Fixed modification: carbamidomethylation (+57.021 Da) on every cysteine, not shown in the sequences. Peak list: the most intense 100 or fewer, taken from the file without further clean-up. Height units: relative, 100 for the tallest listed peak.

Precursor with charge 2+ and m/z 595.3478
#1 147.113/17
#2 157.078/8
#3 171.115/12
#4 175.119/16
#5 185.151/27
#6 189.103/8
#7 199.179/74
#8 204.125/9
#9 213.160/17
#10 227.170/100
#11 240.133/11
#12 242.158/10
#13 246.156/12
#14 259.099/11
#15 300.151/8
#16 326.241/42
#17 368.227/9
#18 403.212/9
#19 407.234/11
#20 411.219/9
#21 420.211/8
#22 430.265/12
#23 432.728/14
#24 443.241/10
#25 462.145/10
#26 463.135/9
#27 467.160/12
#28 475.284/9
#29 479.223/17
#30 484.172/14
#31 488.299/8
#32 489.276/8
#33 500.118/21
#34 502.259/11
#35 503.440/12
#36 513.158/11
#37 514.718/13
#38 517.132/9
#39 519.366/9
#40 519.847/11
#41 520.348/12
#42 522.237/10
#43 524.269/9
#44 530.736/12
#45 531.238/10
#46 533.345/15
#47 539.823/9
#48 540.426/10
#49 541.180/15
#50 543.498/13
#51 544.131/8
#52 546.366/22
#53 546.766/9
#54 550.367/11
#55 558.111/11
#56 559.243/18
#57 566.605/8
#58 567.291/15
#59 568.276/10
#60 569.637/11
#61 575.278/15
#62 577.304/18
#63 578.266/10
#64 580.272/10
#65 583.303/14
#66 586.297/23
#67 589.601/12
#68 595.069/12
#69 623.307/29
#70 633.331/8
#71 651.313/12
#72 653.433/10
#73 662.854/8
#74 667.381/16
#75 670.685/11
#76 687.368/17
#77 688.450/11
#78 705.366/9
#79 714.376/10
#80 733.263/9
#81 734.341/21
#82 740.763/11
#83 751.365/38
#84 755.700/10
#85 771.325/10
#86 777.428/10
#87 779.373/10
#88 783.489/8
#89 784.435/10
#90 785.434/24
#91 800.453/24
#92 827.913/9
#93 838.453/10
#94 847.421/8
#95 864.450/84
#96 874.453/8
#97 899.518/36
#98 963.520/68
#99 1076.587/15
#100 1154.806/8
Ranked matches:
  LLVLQESM[Oxidation]IK | firm
Theoretical neutral mass: 1188.6788 Da; Precursor error: +1.9 ppm; Backbone bonds with an ion: 6 of 9; Source protein: AP2 domain transcription factor AP2X-7 (AP2X7, S8GDK2); Position in protein: 226-235; Protein's organism: Toxoplasma gondii
Annotation: y(7) at 864.45, a(2) at 199.18, y(8) at 963.52, b(3) at 326.24, y(6) at 751.37, y(8)-CH4SO at 899.52, y(5) at 623.31, y(7)-CH4SO at 800.45, y(6)-NH3 at 734.34, y(6)-CH4SO at 687.37, y(1) at 147.11, y(7) 2+ at 432.73, y(4)-CH4SO at 430.27, y(3) at 407.23, y(7)-NH3 at 847.42

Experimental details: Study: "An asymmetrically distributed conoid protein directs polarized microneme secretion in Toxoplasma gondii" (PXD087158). Species of origin: Toxoplasma gondii ME49. Proximity-labelling proteomics in Toxoplasma gondii to map protein neighbourhoods of the inner conoid. CF5-TurboID samples were compared with cytosolic TurboID controls, and N- and C-terminal ICAT TurboID fusions were compared with matching controls, with two to three biological replicates each. Recorded for this sample: extract: streptavidin enrichment of biotinylated proteins, in-gel tryptic digest. Proteins were proteolysed with trypsin.